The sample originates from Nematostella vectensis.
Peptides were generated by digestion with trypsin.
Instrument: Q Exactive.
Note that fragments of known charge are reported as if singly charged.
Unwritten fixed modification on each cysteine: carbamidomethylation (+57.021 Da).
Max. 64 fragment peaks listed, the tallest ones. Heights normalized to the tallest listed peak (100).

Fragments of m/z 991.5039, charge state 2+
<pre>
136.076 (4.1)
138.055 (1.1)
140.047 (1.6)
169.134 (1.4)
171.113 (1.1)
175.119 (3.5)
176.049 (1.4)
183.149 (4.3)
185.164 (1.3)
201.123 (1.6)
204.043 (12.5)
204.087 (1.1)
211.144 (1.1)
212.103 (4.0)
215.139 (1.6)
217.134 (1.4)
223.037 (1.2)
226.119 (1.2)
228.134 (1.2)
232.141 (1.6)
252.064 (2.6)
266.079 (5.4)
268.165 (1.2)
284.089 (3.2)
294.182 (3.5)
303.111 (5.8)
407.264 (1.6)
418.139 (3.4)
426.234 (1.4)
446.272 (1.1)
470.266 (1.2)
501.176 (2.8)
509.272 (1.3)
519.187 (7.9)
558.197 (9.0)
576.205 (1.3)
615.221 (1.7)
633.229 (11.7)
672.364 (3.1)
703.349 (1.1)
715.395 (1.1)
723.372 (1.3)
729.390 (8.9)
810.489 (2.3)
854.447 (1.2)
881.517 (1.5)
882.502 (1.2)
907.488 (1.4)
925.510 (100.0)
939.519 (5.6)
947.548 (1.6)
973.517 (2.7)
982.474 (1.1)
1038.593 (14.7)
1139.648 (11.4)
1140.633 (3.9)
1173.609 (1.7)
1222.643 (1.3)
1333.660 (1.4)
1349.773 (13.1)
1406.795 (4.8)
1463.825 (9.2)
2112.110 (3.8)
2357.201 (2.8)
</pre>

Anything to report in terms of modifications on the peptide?
Yes, namely carbamylation on the N-terminus.

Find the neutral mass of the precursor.
By the relation M = (m/z − 1.00728) × 2, M is 1980.993 Da.

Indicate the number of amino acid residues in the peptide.
The peptide has 19 residues.

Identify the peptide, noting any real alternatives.
* [Carbamyl]-CVDTGGPITIPVGPETLGR 0.90

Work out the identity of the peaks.
925.510 is y9; 1038.593 is y10; 1349.773 is y13; 204.043 is b1; 633.229 is b6; 1139.648 is y11; 1463.825 is y15; 558.197 is b5-H2O; 729.390 is y7; 519.187 is b4; 303.111 is b2; 1406.795 is y14; 183.149 is int PI-CO; 212.103 is int GGP; 175.119 is y1; 418.139 is b3; 672.364 is y6; 501.176 is b4-H2O; 615.221 is b6-H2O; 215.139 is int IT; 232.141 is y2; 176.049 is a1; 576.205 is b5; 268.165 is int GPI; 446.272 is y4; 171.113 is int LG; 211.144 is int PI

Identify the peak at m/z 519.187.
m/z 519.187 = b4; the first 4 residues (CVDT), charge 1+.